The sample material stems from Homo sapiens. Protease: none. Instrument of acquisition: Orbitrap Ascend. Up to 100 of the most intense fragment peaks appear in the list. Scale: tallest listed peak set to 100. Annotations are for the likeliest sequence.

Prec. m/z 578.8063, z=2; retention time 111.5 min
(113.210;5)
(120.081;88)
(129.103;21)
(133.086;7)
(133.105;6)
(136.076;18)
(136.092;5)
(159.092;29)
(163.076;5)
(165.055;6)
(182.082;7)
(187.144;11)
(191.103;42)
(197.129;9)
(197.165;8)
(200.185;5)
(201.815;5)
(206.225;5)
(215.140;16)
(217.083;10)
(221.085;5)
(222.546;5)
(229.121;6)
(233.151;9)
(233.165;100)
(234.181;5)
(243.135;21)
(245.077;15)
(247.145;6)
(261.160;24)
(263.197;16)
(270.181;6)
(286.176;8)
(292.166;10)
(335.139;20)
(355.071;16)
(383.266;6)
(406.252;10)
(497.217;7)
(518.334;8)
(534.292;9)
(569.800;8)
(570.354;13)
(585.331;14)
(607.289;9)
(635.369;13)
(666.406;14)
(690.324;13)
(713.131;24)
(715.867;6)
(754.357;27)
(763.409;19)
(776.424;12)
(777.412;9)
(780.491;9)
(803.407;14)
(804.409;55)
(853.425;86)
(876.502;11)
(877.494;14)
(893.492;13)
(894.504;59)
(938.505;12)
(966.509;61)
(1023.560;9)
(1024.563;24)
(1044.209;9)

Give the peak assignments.
120.08 is Imm-F; 136.08 is Imm-Y; 159.09 is Imm-W; 191.10 is y2; 286.18 is y3-H2O; 497.22 is int. YWF; 569.80 is precursor-H2O(2+); 607.29 is b4; 754.36 is b5; 853.43 is b6; 966.51 is b7

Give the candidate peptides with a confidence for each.
#1 KEYWFVLTA (confidence 0.99)

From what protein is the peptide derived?
Dynamin-2 (DNM2, P50570), residues 539 to 547 (other genes whose proteins hold it: 1).

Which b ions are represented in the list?
b4, b5, b6 and b7.